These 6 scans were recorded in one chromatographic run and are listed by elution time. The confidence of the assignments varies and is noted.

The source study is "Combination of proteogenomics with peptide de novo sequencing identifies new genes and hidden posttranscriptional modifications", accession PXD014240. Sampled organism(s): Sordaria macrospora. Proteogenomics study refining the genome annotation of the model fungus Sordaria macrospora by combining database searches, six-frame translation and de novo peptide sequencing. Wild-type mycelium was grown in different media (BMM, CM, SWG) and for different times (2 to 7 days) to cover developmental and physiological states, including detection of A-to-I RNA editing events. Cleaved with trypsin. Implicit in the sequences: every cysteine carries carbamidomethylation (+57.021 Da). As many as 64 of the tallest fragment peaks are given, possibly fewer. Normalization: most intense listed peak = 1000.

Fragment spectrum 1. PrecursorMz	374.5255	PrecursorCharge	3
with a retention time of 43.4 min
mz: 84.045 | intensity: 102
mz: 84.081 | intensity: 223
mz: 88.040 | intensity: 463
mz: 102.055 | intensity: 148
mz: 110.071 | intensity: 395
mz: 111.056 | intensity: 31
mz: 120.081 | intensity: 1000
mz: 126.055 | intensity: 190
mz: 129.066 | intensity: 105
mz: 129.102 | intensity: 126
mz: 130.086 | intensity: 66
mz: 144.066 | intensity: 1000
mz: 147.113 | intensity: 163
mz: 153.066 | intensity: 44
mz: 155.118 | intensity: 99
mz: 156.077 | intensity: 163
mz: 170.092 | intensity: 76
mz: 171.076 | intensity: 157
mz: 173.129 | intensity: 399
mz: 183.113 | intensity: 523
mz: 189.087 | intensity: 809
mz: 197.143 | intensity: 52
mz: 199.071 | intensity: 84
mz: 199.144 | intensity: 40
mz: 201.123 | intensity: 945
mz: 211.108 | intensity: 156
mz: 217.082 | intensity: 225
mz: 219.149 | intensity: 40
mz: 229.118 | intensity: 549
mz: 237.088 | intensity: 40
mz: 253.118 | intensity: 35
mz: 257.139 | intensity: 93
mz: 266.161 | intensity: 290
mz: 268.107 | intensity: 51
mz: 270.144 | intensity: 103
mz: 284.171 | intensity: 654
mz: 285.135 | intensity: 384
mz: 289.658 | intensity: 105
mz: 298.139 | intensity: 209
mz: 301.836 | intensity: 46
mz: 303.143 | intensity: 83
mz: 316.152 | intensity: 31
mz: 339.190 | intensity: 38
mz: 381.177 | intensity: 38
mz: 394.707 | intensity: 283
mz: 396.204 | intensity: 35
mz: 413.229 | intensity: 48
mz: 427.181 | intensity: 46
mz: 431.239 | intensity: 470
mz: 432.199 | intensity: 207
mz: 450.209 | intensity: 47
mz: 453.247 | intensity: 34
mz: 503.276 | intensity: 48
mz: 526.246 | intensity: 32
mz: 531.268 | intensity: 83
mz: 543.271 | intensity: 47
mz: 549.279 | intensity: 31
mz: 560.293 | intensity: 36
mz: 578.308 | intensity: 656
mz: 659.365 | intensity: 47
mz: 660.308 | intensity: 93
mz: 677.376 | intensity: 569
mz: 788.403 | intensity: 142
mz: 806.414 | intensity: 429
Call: DTVEVFFHK
Reliability: 0.99
Peak assignments: y1 = 147.113, y2 = 284.171, y3 = 431.239, y4 = 578.308, y4++ = 289.658, y5 = 677.376, y5++ = 339.190, y6 = 806.414, y7++ = 453.247, b2 = 217.082, b3 = 316.152, y1-H2O = 129.102, y1-NH3 = 130.086, y2-H2O = 266.161, y3-H2O = 413.229, y6-H2O = 788.403, y6-H2O++ = 394.707, b2-H2O = 199.071, b3-H2O = 298.139, b4-H2O = 427.181, b5-H2O = 526.246, a1 = 88.040, a2 = 189.087, TV-CO internal = 173.129, TV-H2O internal = 183.113, TV internal = 201.123, VE-H2O internal = 211.108, VE internal = 229.118, FH-CO internal = 257.139, FH internal = 285.135, FFH internal = 432.199, VFFH internal = 531.268, immonium E-H2O = 84.045, immonium K-NH3 = 84.081, immonium E = 102.055, immonium H = 110.071, immonium F = 120.081

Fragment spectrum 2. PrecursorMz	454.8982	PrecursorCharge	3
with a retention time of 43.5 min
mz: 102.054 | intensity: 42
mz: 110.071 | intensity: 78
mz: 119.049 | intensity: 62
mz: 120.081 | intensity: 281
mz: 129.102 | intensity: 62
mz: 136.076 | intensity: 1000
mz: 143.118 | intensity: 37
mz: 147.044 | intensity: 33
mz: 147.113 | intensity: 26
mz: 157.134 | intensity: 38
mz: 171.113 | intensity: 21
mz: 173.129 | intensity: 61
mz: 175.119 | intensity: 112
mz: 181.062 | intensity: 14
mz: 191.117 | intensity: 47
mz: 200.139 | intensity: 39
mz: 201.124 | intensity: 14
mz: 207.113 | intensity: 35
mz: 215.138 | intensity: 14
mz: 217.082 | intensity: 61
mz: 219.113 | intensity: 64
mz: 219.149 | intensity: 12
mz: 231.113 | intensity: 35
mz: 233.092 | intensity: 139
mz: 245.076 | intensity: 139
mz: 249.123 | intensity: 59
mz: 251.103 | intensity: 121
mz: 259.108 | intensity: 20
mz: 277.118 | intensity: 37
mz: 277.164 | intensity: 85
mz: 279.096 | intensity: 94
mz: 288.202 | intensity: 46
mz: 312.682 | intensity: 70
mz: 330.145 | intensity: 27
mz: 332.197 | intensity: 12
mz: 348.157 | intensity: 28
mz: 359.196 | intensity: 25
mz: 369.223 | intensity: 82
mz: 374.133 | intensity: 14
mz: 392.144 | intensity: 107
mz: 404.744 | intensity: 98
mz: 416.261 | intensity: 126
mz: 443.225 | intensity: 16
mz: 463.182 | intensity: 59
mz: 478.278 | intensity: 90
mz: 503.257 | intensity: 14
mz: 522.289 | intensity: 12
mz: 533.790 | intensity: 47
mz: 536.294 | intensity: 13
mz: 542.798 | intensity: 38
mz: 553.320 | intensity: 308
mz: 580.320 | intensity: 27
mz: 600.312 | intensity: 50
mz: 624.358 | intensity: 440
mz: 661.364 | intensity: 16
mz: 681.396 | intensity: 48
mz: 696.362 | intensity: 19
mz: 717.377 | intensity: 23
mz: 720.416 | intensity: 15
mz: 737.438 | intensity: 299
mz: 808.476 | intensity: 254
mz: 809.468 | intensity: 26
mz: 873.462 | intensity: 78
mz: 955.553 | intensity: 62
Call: GIGIWPQFSSDR
Reliability: 0.75
Peak assignments: y1 = 175.119, b2 = 171.113, b6 = 624.358, a2 = 143.118, a3 = 200.139, immonium F = 120.081

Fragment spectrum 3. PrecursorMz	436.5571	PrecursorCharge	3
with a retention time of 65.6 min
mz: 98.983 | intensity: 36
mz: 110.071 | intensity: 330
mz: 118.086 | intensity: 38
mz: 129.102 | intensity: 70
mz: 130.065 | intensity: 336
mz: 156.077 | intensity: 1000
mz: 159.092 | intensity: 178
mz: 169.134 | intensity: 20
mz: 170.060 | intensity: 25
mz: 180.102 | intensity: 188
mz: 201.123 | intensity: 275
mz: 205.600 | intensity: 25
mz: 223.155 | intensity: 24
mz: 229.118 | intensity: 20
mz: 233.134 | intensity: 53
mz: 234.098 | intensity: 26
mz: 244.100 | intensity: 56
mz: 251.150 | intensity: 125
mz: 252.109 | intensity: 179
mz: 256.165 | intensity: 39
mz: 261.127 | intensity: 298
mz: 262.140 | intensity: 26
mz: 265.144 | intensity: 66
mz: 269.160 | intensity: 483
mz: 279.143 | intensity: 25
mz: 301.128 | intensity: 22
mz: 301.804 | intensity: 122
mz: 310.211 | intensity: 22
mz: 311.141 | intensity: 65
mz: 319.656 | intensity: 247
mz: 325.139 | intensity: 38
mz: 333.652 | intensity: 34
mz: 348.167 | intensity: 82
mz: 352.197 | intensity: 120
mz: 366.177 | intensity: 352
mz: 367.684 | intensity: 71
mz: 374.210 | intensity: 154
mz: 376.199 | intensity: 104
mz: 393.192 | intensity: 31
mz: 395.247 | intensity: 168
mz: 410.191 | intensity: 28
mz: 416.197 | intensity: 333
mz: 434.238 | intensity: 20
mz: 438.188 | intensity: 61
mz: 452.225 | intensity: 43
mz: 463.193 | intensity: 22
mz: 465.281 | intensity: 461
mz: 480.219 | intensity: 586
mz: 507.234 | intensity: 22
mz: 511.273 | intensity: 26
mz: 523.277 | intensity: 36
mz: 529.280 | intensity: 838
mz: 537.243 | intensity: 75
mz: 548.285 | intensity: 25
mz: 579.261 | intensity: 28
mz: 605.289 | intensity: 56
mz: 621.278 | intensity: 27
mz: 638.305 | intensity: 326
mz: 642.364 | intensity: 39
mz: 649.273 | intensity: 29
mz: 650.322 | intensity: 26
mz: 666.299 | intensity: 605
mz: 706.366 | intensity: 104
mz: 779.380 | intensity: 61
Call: ATREALDEAGFK
Reliability: 0.60
Peak assignments: y6 = 666.299, y6++ = 333.652, y7 = 779.380, b5 = 529.280, b5++ = 265.144, b6 = 642.364, y1-H2O = 129.102, y6-NH3 = 649.273, y6-NH3++ = 325.139

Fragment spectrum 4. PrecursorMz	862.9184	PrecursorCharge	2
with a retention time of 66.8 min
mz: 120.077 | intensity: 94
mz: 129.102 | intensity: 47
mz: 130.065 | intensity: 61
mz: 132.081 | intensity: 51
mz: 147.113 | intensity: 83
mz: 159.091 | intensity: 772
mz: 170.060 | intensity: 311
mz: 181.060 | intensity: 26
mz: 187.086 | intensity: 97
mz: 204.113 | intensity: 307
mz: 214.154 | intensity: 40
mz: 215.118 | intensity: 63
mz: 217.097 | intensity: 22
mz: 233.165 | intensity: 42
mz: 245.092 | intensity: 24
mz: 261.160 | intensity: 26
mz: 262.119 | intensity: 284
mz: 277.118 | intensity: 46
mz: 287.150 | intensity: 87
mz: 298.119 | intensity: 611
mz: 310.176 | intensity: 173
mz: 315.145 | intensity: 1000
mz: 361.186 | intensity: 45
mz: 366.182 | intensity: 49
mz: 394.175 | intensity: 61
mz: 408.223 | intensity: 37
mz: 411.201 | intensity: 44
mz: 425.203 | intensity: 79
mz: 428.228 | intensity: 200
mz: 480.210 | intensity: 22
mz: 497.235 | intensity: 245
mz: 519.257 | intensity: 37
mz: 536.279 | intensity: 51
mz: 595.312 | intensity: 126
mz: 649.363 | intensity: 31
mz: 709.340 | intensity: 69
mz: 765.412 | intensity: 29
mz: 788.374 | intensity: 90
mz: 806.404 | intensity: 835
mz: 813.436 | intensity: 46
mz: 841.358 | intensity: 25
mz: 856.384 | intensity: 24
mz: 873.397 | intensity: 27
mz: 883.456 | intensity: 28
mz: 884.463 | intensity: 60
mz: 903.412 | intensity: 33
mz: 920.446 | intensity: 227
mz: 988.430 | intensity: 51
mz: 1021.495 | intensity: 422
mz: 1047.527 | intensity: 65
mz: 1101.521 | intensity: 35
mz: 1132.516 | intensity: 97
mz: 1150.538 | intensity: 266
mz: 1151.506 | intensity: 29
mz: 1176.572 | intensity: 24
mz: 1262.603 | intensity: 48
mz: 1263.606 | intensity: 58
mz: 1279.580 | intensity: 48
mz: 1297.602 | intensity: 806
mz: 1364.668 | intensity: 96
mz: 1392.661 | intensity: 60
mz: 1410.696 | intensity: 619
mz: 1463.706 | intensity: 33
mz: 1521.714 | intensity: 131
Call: WQIFETNPNGLDYK
Reliability: 0.99
Peak assignments: y1 = 147.113, y2 = 310.176, y3 = 425.203, y5 = 595.312, y7 = 806.404, y8 = 920.446, y9 = 1021.495, y10 = 1150.538, y11 = 1297.602, y12 = 1410.696, b2 = 315.145, b3 = 428.228, y1-H2O = 129.102, y8-NH3 = 903.412, y10-H2O = 1132.516, y13-NH3 = 1521.714, b2-NH3 = 298.119, b3-NH3 = 411.201, a2 = 287.150, IF-CO internal = 233.165, IF internal = 261.160, FE internal = 277.118, PNGLD internal = 497.235, immonium W = 159.091
Apparently also in the isolation window: FNVTSEYAYIQNFK (2+, m/z 862.42): b2 = 262.119, b3 = 361.186, y3 = 408.223, y4 = 536.279, y5 = 649.363, y10 = 1262.603

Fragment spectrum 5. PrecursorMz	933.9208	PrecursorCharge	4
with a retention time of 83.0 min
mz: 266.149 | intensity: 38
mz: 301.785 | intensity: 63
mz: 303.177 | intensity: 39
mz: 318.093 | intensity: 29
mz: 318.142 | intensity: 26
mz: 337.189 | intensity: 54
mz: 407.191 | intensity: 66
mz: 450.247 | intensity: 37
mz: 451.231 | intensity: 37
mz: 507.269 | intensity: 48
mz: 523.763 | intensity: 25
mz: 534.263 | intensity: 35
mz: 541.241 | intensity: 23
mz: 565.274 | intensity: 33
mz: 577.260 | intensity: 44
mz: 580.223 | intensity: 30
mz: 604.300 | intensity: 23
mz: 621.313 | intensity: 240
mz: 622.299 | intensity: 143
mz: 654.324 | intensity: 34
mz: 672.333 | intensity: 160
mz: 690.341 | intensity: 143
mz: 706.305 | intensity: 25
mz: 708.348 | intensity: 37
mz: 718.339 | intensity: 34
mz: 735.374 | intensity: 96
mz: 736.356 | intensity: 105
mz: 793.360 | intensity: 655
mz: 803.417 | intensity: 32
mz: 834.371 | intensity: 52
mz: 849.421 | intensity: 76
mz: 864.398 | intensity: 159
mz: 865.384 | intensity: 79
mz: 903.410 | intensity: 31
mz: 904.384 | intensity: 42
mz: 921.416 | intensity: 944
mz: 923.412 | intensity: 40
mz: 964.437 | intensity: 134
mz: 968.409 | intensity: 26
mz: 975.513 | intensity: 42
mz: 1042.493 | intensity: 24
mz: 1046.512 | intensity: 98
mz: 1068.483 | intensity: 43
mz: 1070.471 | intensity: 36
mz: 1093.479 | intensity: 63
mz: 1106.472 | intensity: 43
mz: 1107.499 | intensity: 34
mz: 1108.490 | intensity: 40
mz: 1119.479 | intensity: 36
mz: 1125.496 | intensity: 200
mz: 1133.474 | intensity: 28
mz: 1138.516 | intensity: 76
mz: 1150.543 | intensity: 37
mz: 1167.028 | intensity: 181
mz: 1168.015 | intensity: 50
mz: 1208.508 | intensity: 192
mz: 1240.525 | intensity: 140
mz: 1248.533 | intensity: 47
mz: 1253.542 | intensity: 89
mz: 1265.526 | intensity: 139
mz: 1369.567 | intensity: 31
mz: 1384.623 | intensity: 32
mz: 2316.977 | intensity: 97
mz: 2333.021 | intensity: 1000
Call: STFASTIISDDYVPPAANNGLNDEDGFGAGDNGFQR
Reliability: 0.90
Peak assignments: y2 = 303.177, y3 = 450.247, y4 = 507.269, y5 = 621.313, y7 = 793.360, y8 = 864.398, y9 = 921.416, y10 = 1068.483, y11 = 1125.496, y12 = 1240.525, y13 = 1369.567, y23 = 2333.021, y23++ = 1167.028, b4 = 407.191, b7 = 708.348, b11 = 1138.516, y6-H2O = 718.339, y9-H2O = 903.410, y9-NH3 = 904.384, y11-H2O = 1107.499, y11-NH3 = 1108.490, b3-H2O = 318.142, b6-H2O = 577.260, b7-H2O = 690.341, b8-H2O = 803.417, PPA internal = 266.149, SDD internal = 318.093, PPAA internal = 337.189, PPAAN internal = 451.231, PPAANN internal = 565.274

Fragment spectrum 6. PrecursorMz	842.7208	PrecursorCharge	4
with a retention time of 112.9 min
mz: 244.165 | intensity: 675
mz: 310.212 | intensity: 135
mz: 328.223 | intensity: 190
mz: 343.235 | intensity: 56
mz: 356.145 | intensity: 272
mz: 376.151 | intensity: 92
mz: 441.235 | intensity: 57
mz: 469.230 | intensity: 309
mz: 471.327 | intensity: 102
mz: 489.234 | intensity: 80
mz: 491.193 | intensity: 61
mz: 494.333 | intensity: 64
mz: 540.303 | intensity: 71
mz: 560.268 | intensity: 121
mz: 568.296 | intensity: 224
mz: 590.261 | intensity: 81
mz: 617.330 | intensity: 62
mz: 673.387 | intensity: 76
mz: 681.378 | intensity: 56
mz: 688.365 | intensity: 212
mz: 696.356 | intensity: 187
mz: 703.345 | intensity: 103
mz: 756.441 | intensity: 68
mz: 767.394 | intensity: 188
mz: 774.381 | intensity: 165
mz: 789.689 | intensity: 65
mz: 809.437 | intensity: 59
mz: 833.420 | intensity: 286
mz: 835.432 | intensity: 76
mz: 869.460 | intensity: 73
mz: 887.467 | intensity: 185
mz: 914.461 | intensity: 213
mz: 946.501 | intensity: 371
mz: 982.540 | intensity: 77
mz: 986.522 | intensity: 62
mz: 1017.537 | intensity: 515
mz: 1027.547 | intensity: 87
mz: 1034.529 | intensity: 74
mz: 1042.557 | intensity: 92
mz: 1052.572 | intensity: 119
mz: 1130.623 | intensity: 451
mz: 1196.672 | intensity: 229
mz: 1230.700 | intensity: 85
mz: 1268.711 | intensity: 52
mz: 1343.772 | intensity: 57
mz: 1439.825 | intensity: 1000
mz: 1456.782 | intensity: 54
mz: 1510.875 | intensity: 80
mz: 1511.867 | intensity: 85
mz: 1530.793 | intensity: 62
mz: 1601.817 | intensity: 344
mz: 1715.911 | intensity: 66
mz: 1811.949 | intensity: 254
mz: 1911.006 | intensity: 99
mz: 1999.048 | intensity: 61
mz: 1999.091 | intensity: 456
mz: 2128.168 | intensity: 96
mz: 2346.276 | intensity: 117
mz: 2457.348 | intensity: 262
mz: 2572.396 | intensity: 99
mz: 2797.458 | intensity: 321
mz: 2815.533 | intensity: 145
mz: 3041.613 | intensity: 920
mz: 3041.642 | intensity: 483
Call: TILPEELVQAFKPDYIAPLVLALCSDKVPK
Reliability: 0.90
Peak assignments: y2 = 244.165, y3 = 343.235, y4 = 471.327, y6 = 673.387, y7 = 833.420, y8 = 946.501, y9 = 1017.537, y10 = 1130.623, y13 = 1439.825, y14 = 1510.875, y18 = 1999.091, y23 = 2572.396, b3 = 328.223, b3-H2O = 310.212, b17-H2O = 1911.006, PEE internal = 356.145, PDY internal = 376.151, LPEE internal = 469.230, PDYI internal = 489.234, CSDK internal = 491.193, PLVLA internal = 494.333, PDYIA internal = 560.268, PEELV internal = 568.296, PEELVQ internal = 696.356, y14 M+1 = 1511.867